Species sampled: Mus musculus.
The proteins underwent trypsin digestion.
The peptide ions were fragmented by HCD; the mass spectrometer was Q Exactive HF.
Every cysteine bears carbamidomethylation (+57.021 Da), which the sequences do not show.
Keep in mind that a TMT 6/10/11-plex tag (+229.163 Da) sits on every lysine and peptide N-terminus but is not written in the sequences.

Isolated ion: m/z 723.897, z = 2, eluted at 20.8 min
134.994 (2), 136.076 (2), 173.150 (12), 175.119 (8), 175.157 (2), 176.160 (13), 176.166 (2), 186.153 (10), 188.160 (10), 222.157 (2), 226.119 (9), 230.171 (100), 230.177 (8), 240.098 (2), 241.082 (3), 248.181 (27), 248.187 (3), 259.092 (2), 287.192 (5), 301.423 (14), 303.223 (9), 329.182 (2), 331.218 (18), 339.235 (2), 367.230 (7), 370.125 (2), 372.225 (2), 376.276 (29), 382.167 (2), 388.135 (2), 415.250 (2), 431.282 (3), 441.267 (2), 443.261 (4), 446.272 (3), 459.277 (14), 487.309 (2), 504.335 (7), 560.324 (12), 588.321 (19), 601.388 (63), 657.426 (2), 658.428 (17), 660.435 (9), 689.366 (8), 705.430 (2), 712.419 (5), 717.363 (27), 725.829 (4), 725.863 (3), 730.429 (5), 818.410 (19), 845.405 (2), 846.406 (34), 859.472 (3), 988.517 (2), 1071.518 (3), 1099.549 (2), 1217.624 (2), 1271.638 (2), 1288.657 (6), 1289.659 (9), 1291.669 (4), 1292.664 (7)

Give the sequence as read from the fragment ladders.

Precursor record: m/z 723.897 | charge 2+ | neutral mass 1445.779 Da.

For the y series, read from the C-terminus and start from water plus a proton (19.018):
y1 376.276: +357.258 = K(+229.16)
y2 504.335: +128.059 = Q
y3 601.388: +97.053 = P
y4 730.429: +129.041 = E
y5 859.472: +129.043 = E
y6 988.517: +129.045 = E
From the last y ion to the whole peptide (MH+): 458.27 = possibly Q + T, after taking off the terminal +229.16 (order not shown)

The b ladder begins at 1.007 (a proton) and is read from the N-terminus:
b1 331.218: +330.211 = T with the terminal +229.16
b2 459.277: +128.059 = Q
b3 588.321: +129.044 = E
b4 717.363: +129.042 = E
b5 846.406: +129.043 = E
b7 1071.518: +225.112 = possibly P + Q (order not shown)
Spacing between the final b ion and MH+ minus water: 357.26 = K(+229.16)

The spectrum matches TQEEEPQK, whose calculated mass is 1445.777 Da.

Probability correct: 99%
Peaks accounted for:
whole tag 230.171
y3 601.388
b5 846.406
y1 376.276
b4 717.363
b3 588.321
a5 818.410
b1 331.218
b2 459.277
a3 560.324
a1 303.223
int(PQ) 226.119
a4 689.366
y2 504.335
y4-18 712.419
y4 730.429
int(EE-18) 241.082
a2 431.282
y5 859.472
b7 1071.518
y2-17 487.309
y7-17 1099.549
int(EEE-18) 370.125
int(EE) 259.092
b2-18 441.267
y6 988.517
int(EEE) 388.135